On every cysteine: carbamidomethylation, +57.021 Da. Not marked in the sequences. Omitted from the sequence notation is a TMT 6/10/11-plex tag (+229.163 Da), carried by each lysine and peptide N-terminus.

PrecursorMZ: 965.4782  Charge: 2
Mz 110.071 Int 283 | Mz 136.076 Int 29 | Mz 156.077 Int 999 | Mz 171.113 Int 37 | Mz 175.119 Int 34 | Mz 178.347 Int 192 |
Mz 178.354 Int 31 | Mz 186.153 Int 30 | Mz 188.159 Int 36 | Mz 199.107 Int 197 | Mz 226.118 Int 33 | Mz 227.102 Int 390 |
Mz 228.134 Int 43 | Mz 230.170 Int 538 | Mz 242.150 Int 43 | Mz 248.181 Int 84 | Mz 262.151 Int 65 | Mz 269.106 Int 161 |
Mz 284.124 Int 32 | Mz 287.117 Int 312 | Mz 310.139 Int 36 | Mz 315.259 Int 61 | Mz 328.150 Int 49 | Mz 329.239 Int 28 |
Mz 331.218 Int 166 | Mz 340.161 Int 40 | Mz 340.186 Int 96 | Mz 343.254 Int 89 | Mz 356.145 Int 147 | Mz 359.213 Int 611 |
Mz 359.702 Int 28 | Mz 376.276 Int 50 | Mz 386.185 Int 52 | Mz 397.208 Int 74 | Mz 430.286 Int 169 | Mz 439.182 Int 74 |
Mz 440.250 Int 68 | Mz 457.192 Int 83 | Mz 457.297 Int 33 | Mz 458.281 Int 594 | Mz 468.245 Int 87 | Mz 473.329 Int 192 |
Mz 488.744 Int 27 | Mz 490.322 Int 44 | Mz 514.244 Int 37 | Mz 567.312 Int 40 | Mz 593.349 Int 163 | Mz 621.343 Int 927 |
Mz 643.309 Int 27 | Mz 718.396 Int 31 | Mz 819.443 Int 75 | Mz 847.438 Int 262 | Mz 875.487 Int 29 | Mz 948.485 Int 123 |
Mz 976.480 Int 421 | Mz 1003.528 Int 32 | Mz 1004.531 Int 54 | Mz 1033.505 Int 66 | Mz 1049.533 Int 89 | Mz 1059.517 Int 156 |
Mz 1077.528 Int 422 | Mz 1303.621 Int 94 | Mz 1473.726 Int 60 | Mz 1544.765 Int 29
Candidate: EVYPEETPELGAVMH
Probability correct: 99%
PTMs: only the fixed ones
Elemental formula: C83[13C]4H133N18[15N]O28S
Theoretical neutral mass: 1928.9393 Da
Precursor error: +1.3 ppm
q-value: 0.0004
Organism: Homo sapiens
Precursor neutral mass: 1928.942 Da
Residues the ladder does not order: P8-E9
Explained peaks: 156.077 [y1]; 287.117 [y2]; 386.185 [y3]; 514.244 [y5]; 359.213 [b1]; 458.281 [b2]; 621.343 [b3]; 718.396 [b4]; 847.438 [b5]; 976.480 [b6]; 1077.528 [b7]; 1303.621 [b9]; 1473.726 [b11]; 1544.765 [b12]; 269.106 [y2-H2O]; 1059.517 [b7-H2O]; 331.218 [a1]; 430.286 [a2]; 593.349 [a3]; 819.443 [a5]; 948.485 [a6]; 1049.533 [a7]; 171.113 [internal LG]; 199.107 [internal TP]; 227.102 [internal PE]; 228.134 [internal GAV]; 242.150 [internal LGA]; 310.139 [internal ETP-H2O]; 328.150 [internal ETP]; 340.186 [internal PEL]; 356.145 [internal PEE]; 397.208 [internal PELG]; 457.192 [internal PEET]; 468.245 [internal PELGA]; 567.312 [internal PELGAV]; 110.071 [immonium H]; 136.076 [immonium Y]; 230.170 [tag ion]

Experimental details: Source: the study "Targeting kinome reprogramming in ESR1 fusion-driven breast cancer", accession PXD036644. The study's record names Homo sapiens and Mus musculus. Sample conditions: material: patient-derived xenograft tumor; clinical group: ER-positive breast cancer; fraction: 05. The digesting enzyme was trypsin. Spectra were recorded on LTQ Orbitrap using HCD fragmentation.